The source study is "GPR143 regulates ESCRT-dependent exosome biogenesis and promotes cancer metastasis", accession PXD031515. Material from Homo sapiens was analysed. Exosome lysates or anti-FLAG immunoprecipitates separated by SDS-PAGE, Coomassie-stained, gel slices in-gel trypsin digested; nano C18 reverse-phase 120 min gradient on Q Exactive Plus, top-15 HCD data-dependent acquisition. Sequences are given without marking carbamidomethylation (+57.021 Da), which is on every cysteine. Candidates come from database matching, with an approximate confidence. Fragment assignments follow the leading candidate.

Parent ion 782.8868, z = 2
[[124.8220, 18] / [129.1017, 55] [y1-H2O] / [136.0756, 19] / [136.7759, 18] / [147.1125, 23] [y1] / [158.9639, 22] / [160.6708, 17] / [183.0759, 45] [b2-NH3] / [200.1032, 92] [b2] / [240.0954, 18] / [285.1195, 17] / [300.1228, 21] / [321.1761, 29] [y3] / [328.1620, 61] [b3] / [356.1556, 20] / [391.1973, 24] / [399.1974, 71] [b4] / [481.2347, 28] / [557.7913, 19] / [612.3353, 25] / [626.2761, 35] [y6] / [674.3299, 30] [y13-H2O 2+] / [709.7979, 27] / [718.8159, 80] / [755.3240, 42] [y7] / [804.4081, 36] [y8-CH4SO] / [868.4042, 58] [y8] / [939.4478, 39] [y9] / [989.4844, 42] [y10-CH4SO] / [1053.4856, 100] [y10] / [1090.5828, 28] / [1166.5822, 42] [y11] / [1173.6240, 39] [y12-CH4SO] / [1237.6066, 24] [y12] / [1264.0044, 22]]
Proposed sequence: AQQALNALESM[+15.9949]ASSK - confident
Calculated mass: 1563.7563 Da
Matched intensity: 67%
Cleavages seen: 10 of 14
From protein: Ectopic P granules protein 5 homolog (EPG5, Q9HCE0)
Taxon: Homo sapiens